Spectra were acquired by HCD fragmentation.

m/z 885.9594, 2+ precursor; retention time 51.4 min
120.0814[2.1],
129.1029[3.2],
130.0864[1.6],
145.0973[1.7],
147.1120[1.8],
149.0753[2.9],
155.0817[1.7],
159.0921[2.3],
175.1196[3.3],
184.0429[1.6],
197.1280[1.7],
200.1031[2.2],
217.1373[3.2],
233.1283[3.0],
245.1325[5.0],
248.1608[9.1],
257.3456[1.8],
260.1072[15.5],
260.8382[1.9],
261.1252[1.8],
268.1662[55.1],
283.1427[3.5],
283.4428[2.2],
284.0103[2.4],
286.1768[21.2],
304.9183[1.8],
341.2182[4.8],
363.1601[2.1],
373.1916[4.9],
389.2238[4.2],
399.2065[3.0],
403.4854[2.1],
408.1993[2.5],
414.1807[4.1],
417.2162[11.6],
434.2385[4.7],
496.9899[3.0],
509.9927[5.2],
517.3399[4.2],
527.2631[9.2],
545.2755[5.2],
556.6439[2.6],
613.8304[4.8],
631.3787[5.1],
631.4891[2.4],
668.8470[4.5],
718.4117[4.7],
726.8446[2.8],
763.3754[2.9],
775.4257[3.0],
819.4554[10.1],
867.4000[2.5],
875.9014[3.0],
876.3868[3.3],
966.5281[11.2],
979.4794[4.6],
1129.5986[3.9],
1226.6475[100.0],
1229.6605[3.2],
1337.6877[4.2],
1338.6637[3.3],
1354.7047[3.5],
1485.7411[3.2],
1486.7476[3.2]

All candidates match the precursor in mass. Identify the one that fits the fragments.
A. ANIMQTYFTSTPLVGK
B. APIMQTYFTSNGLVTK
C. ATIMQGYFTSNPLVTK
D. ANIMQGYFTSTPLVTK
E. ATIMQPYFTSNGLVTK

E, namely ATIMQPYFTSNGLVTK.

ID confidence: 99%
Peak assignments: y1 147.1120, y2 248.1608, y5 517.3399, y6 631.3787, y7 718.4117, y8 819.4554, y9 966.5281, y10 1129.5986, y11 1226.6475, y11^2 613.8304, y12 1354.7047, y13 1485.7411, b3 286.1768, b4 417.2162, b5 545.2755, y1-H2O 129.1029, y1-NH3 130.0864, y12-NH3 1337.6877, y12-H2O^2 668.8470, b2-H2O 155.0817, b3-H2O 268.1662, b4-H2O 399.2065, b5-H2O 527.2631, a2 145.0973, a4 389.2238, int IM-CO 217.1373, int PY-CO 233.1283, int IM 245.1325, int MQ 260.1072, int PY 261.1252, int IMQ 373.1916, immonium F 120.0814, y13 13C 1486.7476